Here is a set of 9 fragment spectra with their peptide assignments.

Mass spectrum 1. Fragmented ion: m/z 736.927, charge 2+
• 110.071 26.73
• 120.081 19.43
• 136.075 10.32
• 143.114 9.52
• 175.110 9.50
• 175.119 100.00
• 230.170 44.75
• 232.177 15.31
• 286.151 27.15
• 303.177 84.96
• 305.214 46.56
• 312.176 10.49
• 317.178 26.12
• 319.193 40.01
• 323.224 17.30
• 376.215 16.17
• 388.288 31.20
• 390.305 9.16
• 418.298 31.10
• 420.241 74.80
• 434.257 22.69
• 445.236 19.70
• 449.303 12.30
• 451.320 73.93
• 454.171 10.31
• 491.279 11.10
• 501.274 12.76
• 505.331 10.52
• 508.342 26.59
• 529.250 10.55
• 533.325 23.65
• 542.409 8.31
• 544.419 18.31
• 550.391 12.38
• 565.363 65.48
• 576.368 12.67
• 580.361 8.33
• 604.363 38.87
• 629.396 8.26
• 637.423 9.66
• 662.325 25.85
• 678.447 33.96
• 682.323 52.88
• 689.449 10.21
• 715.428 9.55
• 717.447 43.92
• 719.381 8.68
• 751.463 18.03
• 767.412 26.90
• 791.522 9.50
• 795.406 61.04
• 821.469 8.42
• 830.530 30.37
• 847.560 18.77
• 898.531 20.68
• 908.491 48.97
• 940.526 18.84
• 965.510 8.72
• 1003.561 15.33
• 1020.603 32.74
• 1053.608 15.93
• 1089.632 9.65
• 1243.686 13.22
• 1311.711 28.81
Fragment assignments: y1 +K[+304.2071] = 451.320, y2 +G = 508.342, y3 +G = 565.363, y4 +I = 678.447, y6 +C[+45.9877]L = 940.526, y7 +I = 1053.608, b1 +[+304.2071]-D = 420.241, b2 +I = 533.325, b3 +C[+45.9877] = 682.323, b4 +L = 795.406, b5 +I = 908.491, b6 +G = 965.510, a2 = 505.331, a4 = 767.412, whole tag = 305.214
Shortlist:
- [+304.2071]-DIC[+45.9877]LIGGK[+304.2071], highly likely

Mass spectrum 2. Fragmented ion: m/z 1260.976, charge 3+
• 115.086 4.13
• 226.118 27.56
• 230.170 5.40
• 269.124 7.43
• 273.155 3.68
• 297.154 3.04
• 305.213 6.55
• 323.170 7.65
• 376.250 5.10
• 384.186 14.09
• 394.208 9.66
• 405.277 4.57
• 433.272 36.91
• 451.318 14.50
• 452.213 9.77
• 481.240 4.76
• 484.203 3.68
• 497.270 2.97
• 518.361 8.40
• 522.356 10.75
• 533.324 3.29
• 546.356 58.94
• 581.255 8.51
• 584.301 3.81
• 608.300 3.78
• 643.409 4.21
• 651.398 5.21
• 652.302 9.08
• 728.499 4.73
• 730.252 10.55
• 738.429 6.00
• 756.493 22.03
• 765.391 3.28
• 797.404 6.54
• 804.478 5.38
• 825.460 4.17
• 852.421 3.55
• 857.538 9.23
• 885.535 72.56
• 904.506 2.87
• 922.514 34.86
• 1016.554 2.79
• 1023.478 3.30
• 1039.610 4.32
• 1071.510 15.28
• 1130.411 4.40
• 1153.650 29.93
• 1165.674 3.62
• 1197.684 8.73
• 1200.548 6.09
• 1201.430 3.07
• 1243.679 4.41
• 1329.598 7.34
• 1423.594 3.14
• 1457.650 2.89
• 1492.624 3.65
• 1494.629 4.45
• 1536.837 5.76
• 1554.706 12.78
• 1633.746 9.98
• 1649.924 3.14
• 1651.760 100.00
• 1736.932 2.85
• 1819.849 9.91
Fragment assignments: y1 +K[+304.2071] = 451.318, y2 +A = 522.356, y3 +E = 651.398, y4 +S = 738.429, y5 +S = 825.460, y6 +P = 922.514, y7 +C[+45.9877] = 1071.510, y8 +E = 1200.548, y9 +E = 1329.598, y10 +Q = 1457.650, y11 +P = 1554.706, y12 +P = 1651.760, y14 +PA = 1819.849, b1 +[+304.2071]-Q = 433.272, b2 +L = 546.356, b3 +P = 643.409, b4 +L = 756.493, b5 +E = 885.535, b7 +PG = 1039.610, b8 +N = 1153.650, b12 = 1536.837, b13 +I = 1649.924, b14 +S = 1736.932, y6-H2O = 904.506, y12-H2O = 1633.746, a1 = 405.277, a2 = 518.361, a4 = 728.499, a5 = 857.538, internal-PQ = 226.118, internal-PGN = 269.124, internal-QPA = 297.154, internal-PQP = 323.170, internal-PTGQ = 384.186, internal-PQPA = 394.208, internal-PPQE = 452.213, internal-PQEE = 484.203, internal-PTGQI = 497.270, internal-PPQEE = 581.255, internal-PTGQIS = 584.301, internal-PLEPGN = 608.300, internal-PPQEEC[+45.9877] = 730.252, whole tag = 305.213
Shortlist:
- [+304.2071]-QLPLEPGNPTGQISPQPAPPQEEC[+45.9877]PSSEAK[+304.2071], highly likely

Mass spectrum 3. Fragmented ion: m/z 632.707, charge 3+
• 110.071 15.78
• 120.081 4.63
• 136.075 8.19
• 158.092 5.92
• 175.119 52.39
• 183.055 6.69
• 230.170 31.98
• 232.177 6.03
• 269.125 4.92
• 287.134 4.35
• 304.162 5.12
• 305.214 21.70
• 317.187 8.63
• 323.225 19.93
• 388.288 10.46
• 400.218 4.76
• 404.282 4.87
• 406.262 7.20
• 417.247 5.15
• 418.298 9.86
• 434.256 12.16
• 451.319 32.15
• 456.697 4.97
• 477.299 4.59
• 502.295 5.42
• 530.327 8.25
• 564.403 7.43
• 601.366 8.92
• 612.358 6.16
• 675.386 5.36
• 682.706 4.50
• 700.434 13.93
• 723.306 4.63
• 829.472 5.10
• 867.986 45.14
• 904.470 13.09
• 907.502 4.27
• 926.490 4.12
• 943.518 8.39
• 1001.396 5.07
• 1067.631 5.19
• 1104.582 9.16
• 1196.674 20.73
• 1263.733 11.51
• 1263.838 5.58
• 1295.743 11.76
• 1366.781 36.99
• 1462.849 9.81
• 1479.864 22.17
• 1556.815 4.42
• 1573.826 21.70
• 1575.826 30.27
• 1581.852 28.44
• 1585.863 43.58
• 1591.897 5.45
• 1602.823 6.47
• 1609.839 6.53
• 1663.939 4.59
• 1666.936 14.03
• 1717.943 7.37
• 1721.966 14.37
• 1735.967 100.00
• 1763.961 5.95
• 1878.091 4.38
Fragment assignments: y1 +R = 175.119, y2 +E = 304.162, y3 +L = 417.247, y4 +L = 530.327, y5 +A = 601.366, y6 +V = 700.434, y7 +E = 829.472, y8 +N = 943.518, y10 +SK[TMTpro] = 1462.849, b1 +[TMTpro]-E = 434.256, b3++ +SK[TMTpro] = 477.299, b4 +N = 1067.631, b5 +E = 1196.674, b6 +V = 1295.743, b7 +A = 1366.781, b8 +L = 1479.864, y1-NH3 = 158.092, y2-NH3 = 287.134, y3-NH3 = 400.218, y8-NH3 = 926.490, b7-NH3++ = 675.386, a1 = 406.262, whole tag = 305.214
Shortlist:
- [TMTpro]-ESK[TMTpro]NEVALLER, almost certain
Share of listed intensity explained: 33%
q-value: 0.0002

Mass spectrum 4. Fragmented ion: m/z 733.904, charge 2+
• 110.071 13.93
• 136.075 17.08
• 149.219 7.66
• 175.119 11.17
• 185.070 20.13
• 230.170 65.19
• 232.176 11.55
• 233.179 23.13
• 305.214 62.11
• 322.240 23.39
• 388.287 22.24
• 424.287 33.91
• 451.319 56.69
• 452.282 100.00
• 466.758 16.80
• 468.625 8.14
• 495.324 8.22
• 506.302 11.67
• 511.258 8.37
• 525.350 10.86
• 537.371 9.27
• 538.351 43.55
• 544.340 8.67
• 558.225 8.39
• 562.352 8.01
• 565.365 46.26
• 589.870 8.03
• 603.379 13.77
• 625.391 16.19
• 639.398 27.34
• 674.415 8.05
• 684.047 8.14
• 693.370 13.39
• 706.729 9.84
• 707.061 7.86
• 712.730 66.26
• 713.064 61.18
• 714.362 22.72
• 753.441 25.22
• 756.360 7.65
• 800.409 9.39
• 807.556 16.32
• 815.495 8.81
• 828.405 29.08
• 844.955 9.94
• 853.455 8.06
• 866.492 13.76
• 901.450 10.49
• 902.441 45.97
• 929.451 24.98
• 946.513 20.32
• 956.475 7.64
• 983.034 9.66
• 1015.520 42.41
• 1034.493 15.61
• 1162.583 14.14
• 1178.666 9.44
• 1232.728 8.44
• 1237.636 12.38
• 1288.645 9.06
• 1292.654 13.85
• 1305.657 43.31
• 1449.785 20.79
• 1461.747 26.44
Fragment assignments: y1 +K[+304.2071] = 451.319, y2 +S = 538.351, y3 +T = 639.398, y4 +N = 753.441, y5 +C[+45.9877] = 902.441, y6 +L = 1015.520, b1 +[+304.2071]-F = 452.282, b2 +L = 565.365, b3 +C[+45.9877] = 714.362, b4 +N = 828.405, b5 +T = 929.451, a1 = 424.287, a2 = 537.371, a4 = 800.409, whole tag = 305.214
Shortlist:
- [+304.2071]-FLC[+45.9877]NTSK[+304.2071], highly likely

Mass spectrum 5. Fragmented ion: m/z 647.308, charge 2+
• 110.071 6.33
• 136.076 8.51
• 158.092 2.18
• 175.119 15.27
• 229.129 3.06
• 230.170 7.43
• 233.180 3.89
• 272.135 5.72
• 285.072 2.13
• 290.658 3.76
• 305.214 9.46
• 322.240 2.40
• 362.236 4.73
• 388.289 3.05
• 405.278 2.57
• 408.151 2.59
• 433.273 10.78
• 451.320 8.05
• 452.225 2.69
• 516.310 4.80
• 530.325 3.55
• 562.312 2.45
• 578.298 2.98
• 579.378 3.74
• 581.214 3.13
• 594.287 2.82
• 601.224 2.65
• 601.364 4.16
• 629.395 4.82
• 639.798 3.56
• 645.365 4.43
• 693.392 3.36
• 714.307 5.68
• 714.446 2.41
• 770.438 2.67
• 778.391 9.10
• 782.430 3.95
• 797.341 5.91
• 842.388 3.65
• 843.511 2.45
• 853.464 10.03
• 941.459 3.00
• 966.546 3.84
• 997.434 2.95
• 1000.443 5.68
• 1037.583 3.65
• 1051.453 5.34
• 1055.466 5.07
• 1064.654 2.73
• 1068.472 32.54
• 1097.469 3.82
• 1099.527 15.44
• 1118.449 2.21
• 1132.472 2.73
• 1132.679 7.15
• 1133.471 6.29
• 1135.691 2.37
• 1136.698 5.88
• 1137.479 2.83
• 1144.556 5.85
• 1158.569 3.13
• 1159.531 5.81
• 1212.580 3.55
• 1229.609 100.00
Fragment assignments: y1 +R = 175.119, y3 +YN = 452.225, y4 +C[+45.9877] = 601.224, y5 +L = 714.307, b1 +[+304.2071]-Q = 433.273, b3 +M[+15.9949]L = 693.392, b4 +C[+45.9877] = 842.388, y1-NH3 = 158.092, y2-NH3 = 272.135, y6-CH4SO = 797.341, b2-CH4SO = 516.310, b3-CH4SO = 629.395, b4-CH4SO = 778.391, b5-CH4SO = 941.459, a1 = 405.278, imm(Y) = 136.076, whole tag = 305.214
Shortlist:
- [+304.2071]-QM[+15.9949]LC[+45.9877]YNR, highly likely

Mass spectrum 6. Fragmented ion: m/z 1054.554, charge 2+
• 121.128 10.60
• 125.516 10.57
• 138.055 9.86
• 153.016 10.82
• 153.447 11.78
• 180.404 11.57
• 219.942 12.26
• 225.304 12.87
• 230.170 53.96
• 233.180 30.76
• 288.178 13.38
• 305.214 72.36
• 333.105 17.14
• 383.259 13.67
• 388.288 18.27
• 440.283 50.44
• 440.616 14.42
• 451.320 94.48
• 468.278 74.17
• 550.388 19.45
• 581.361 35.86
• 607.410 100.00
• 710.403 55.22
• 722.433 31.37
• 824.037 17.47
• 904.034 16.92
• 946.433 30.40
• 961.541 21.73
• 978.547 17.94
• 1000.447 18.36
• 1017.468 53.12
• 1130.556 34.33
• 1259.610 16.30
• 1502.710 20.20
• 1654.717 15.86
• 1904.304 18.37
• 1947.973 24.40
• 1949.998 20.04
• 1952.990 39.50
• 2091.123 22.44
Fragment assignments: y1 +K[+304.2071] = 451.320, y2 +V = 550.388, y3 +G = 607.410, y4 +D = 722.433, y6 +QQ = 978.547, b1 +[+304.2071]-Y = 468.278, b2 +L = 581.361, b3 +E = 710.403, b5 +C[+45.9877]S = 946.433, b6 +A = 1017.468, b7 +L = 1130.556, a1 = 440.283, whole tag = 305.214
Shortlist:
- [+304.2071]-YLEC[+45.9877]SALQQDGVK[+304.2071], highly likely

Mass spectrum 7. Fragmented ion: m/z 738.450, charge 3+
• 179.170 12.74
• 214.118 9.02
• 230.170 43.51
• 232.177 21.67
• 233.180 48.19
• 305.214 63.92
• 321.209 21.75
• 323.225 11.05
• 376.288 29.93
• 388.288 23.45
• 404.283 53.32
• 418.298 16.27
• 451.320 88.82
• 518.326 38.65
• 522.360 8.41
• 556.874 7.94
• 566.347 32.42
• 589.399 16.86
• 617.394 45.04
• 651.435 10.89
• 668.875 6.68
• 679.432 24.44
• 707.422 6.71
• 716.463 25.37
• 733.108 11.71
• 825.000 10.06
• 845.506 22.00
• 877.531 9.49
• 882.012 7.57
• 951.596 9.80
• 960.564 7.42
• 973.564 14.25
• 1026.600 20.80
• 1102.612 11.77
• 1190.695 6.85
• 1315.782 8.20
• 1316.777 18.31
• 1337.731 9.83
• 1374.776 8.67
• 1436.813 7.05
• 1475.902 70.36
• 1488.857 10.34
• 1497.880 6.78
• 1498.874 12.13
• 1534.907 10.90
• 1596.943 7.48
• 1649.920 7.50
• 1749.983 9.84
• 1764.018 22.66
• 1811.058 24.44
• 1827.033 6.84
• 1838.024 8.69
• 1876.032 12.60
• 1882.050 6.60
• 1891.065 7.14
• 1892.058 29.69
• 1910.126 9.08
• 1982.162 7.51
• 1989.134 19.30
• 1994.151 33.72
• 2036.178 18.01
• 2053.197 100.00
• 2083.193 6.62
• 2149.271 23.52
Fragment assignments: y1 +K[TMTpro] = 451.320, y2 +D = 566.347, y3 +I = 679.432, y7 = 1497.880, y8 +V = 1596.943, b1 +[TMTpro]-V = 404.283, b2 +N = 518.326, b3 +V = 617.394, b4 +V = 716.463, b5 +E = 845.506, b6 +Q = 973.564, b7 +E = 1102.612, b8 +K[TMTpro] = 1534.907, b10++ +ID = 882.012, a1 = 376.288, a3 = 589.399, whole tag = 305.214, y7 13C = 1498.874
Shortlist:
- [TMTpro]-VNVVEQEK[TMTpro]IDK[TMTpro], almost certain
Share of listed intensity explained: 39%
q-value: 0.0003

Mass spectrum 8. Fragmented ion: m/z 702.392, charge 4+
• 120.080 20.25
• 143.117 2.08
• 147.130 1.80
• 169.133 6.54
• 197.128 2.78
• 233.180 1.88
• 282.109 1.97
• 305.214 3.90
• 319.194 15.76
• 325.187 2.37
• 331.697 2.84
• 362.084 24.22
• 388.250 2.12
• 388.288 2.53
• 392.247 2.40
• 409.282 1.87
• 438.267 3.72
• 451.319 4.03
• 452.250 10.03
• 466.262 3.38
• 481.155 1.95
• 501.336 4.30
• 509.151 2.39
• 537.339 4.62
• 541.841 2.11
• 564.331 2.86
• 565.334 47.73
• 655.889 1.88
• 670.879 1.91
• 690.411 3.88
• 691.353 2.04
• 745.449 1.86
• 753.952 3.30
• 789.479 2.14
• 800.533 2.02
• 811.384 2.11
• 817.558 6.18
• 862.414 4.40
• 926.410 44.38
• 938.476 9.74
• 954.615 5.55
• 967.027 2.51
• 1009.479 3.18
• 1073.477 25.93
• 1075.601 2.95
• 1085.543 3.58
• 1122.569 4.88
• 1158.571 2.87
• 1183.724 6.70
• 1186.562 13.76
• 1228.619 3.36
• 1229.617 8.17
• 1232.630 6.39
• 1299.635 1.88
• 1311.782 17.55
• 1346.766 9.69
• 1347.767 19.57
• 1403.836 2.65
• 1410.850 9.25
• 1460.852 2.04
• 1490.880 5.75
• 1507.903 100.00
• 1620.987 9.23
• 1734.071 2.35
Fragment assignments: y1 +K[+304.2071] = 451.319, y4 +PIR = 817.558, y4++ = 409.282, y5 +H = 954.615, y6++ +Q = 541.841, y7 +T = 1183.724, y8 +Q = 1311.782, y9 +V = 1410.850, y10 +P = 1507.903, y11 +I = 1620.987, y12 +L = 1734.071, b1 +[+304.2071]-M[+15.9949] = 452.250, b2 +I = 565.334, b4 +PC[+45.9877] = 811.384, b5 +D = 926.410, b6 +F = 1073.477, b7 +L = 1186.562, y4-NH3 = 800.533, y10-NH3 = 1490.880, y10-H2O++ = 745.449, b2-CH4SO = 501.336, b5-CH4SO = 862.414, b6-CH4SO = 1009.479, b7-CH4SO = 1122.569, a2 = 537.339, a7 = 1158.571, internal-PV-CO = 169.133, internal-PV = 197.128, internal-PVQ = 325.187, internal-PC[+45.9877]D = 362.084, internal-PC[+45.9877]DF = 509.151, internal-PVQTQH = 691.353, imm(F) = 120.080, whole tag = 305.214
Shortlist:
- [+304.2071]-M[+15.9949]IPC[+45.9877]DFLIPVQTQHPIRK[+304.2071], highly likely

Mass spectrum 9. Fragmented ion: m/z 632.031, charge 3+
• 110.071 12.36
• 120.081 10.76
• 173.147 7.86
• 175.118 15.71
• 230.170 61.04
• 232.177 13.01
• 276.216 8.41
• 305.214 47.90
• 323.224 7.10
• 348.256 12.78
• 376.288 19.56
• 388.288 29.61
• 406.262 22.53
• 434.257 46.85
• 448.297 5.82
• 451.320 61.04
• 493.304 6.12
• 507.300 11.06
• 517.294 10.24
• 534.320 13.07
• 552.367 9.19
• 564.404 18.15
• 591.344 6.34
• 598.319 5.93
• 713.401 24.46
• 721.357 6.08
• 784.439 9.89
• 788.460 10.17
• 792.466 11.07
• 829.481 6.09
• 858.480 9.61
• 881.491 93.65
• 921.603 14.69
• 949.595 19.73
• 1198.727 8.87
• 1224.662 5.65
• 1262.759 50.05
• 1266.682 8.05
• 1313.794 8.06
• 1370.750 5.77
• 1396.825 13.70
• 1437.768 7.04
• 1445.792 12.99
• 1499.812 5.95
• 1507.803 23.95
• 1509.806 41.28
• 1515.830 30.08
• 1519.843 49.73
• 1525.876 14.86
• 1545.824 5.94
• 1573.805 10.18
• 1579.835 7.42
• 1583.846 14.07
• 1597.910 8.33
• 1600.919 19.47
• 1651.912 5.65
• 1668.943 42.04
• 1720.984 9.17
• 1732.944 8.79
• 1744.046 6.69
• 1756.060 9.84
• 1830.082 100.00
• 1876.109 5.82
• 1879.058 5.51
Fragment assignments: y1 +K[+304.2071] = 451.320, y2 +I = 564.404, y3 +C[+45.9877] = 713.401, y4 +A = 784.439, y5 +P = 881.491, y6 +K[+304.2071] = 1313.794, b1 +[+304.2071]-E = 434.257, b3++ +M[+15.9949]K[+304.2071] = 507.300, b5++ +PA = 591.344, y7-CH4SO = 1396.825, b2-CH4SO = 517.294, b3-CH4SO = 949.595, b6-CH4SO = 1266.682, a1 = 406.262, whole tag = 305.214
Shortlist:
- [+304.2071]-EM[+15.9949]K[+304.2071]PAC[+45.9877]IK[+304.2071], highly likely

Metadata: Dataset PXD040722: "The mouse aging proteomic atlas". Sample origin: Mus musculus. Proteins were digested with trypsin. Note that the instrument was Orbitrap Fusion Lumos.